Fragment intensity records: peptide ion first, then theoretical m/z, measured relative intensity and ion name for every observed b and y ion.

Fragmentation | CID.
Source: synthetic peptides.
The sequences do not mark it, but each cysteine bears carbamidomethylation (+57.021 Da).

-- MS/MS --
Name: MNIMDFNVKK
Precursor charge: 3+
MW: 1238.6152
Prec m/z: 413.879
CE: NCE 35
# M/Z;intensity;assignment
554.795;1.000;y9 2+
497.773;0.630;y8 2+
547.262;0.530;b9 2+
488.319;0.340;y4
441.231;0.330;y7 2+
318.197;0.300;y5 2+
605.242;0.260;b5
246.091;0.230;b2
374.276;0.210;y3
752.311;0.200;b6
359.175;0.180;b3
750.414;0.130;y6
490.215;0.120;b4
244.663;0.100;y4 2+
635.388;0.070;y5
881.455;0.070;y7
147.113;0.040;y1
275.208;0.020;y2

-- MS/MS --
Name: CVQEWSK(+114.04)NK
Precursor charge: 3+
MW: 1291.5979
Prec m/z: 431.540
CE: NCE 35
# M/Z;intensity;assignment
590.326;1.000;y4
517.208;0.700;b4
573.753;0.600;b8 2+
503.294;0.530;y3
388.165;0.410;b3
388.706;0.340;y5 2+
261.156;0.310;y2
295.666;0.230;y4 2+
260.106;0.140;b2
703.287;0.130;b5
453.227;0.060;y6 2+
566.791;0.060;y8 2+
252.150;0.050;y3 2+
147.113;0.040;y1
776.405;0.040;y5
790.319;0.030;b6
131.081;0.020;y2 2+

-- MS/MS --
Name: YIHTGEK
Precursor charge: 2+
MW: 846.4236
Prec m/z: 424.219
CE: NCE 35
# M/Z;intensity;assignment
571.283;1.000;y5
414.214;0.350;b3
277.155;0.250;b2
572.283;0.240;b5
286.145;0.230;y5 2+
701.325;0.160;b6
434.225;0.140;y4
515.261;0.120;b4
147.113;0.080;y1
333.177;0.070;y3
684.367;0.060;y6
342.687;0.050;y6 2+
276.155;0.040;y2
351.166;0.030;b6 2+
258.134;0.020;b4 2+

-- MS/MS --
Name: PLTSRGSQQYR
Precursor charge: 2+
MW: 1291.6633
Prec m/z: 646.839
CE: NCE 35
# M/Z;intensity;assignment
738.353;1.000;y6
1118.559;0.551;b10
955.496;0.428;b9
555.325;0.367;b5
827.437;0.286;b8
478.251;0.184;b9 2+
541.771;0.184;y9 2+
594.299;0.184;y4
598.313;0.184;y10 2+
491.247;0.163;y8 2+
681.331;0.163;y5
312.192;0.122;b3
466.241;0.122;y3
211.144;0.102;b2
338.182;0.102;y2
447.731;0.102;y7 2+
414.222;0.082;b8 2+
559.783;0.082;b10 2+
612.346;0.082;b6
399.224;0.061;b4
699.378;0.061;b7
278.166;0.041;b5 2+
341.169;0.020;y5 2+
894.454;0.020;y7

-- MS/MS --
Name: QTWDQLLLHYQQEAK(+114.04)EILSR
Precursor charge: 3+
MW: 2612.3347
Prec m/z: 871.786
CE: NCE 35
# M/Z;intensity;assignment
859.500;1.000;y6
1042.068;0.650;y16 2+
1187.638;0.610;y9
1192.621;0.600;y18 2+
921.497;0.570;y14 2+
808.413;0.490;y12 2+
739.884;0.450;y11 2+
617.362;0.440;y5
978.039;0.430;y15 2+
649.830;0.290;b10 2+
930.537;0.250;y7
488.319;0.230;y4
1059.579;0.220;y8
375.235;0.210;y3
430.253;0.210;y6 2+
998.531;0.210;b8
1099.582;0.210;y17 2+
842.410;0.200;b13 2+
1120.061;0.190;b17 2+
772.362;0.180;b6
1176.603;0.150;b18 2+
262.151;0.140;y2
777.889;0.120;b12 2+
998.997;0.110;b15 2+
1220.119;0.100;b19 2+
1243.145;0.100;y19 2+
1478.760;0.090;y11
713.859;0.080;b11 2+
1063.519;0.080;b16 2+
1554.770;0.080;b12
864.955;0.070;y13 2+
530.293;0.050;y8 2+
877.928;0.050;b14 2+
1135.589;0.050;b9
568.298;0.030;b9 2+
885.446;0.030;b7
1298.653;0.030;b10
1426.711;0.030;b11
244.663;0.020;y4 2+
531.220;0.020;b4
1315.696;0.020;y10
1683.812;0.020;b13
1754.850;0.020;b14
465.772;0.010;y7 2+
658.352;0.010;y10 2+
1615.819;0.010;y12

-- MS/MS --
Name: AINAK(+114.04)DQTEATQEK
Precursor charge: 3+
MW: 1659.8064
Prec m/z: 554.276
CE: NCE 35
# M/Z;intensity;assignment
738.850;1.000;y12 2+
543.265;0.200;b9 2+
646.310;0.110;y10 2+
681.828;0.110;y11 2+
576.299;0.090;y5
525.241;0.070;y9 2+
185.128;0.060;b2
705.341;0.050;y6
505.262;0.040;y4
299.171;0.030;b3
404.214;0.030;y3
428.220;0.030;b7 2+
478.743;0.030;b8 2+
612.346;0.030;b5
806.389;0.030;y7
370.208;0.020;b4
578.783;0.020;b10 2+
467.727;0.010;y8 2+
693.336;0.010;b12 2+
727.373;0.010;b6

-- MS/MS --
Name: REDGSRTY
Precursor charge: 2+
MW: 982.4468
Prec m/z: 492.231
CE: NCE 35
# M/Z;intensity;assignment
583.283;1.000;y5
401.178;0.877;b3
351.170;0.526;b6 2+
401.694;0.351;b7 2+
414.180;0.228;y7 2+
439.230;0.175;y3
698.310;0.140;y6
283.129;0.123;y2
182.081;0.088;y1
286.151;0.070;b2
458.199;0.070;b4
827.353;0.070;y7
545.231;0.053;b5

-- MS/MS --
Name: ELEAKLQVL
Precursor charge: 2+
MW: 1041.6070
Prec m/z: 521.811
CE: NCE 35
# M/Z;intensity;assignment
456.263;1.000;b8 2+
231.170;0.704;y2
600.408;0.426;y5
800.488;0.407;y7
671.445;0.389;y6
472.313;0.333;y4
812.451;0.222;b7
911.520;0.185;b8
243.134;0.167;b2
359.229;0.167;y3
400.747;0.148;y7 2+
443.214;0.111;b4
372.177;0.093;b3
457.289;0.093;y8 2+
342.700;0.056;b6 2+
571.309;0.056;b5
684.393;0.056;b6
406.729;0.037;b7 2+

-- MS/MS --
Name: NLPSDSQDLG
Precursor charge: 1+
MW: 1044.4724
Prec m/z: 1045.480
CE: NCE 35
# M/Z;intensity;assignment
818.353;1.000;y8
970.448;0.340;b9
857.364;0.090;b8
742.337;0.040;b7
931.437;0.040;y9
614.278;0.010;b6

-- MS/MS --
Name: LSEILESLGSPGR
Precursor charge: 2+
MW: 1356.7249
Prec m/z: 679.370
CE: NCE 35
# M/Z;intensity;assignment
473.247;1.000;y5
416.225;0.860;y4
329.193;0.510;y3
942.514;0.460;b9
885.493;0.400;b8
1029.546;0.400;b10
802.405;0.350;y8
915.489;0.270;y9
586.331;0.170;y6
772.409;0.140;b7
556.334;0.130;b5
330.166;0.120;b3
443.250;0.120;b4
685.377;0.100;b6
673.363;0.070;y7
1028.573;0.060;y10
579.312;0.040;y11 2+
1157.616;0.020;y11
1183.620;0.020;b12

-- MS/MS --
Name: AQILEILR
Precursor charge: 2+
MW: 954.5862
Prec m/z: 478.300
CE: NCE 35
# M/Z;intensity;assignment
756.498;1.000;y6
643.414;0.720;y5
200.103;0.530;b2
313.187;0.330;b3
530.330;0.250;y4
426.271;0.130;b4
401.287;0.110;y3
288.203;0.080;y2
781.482;0.070;b7
555.314;0.060;b5
668.398;0.060;b6
175.119;0.050;y1
442.782;0.050;y7 2+
378.753;0.020;y6 2+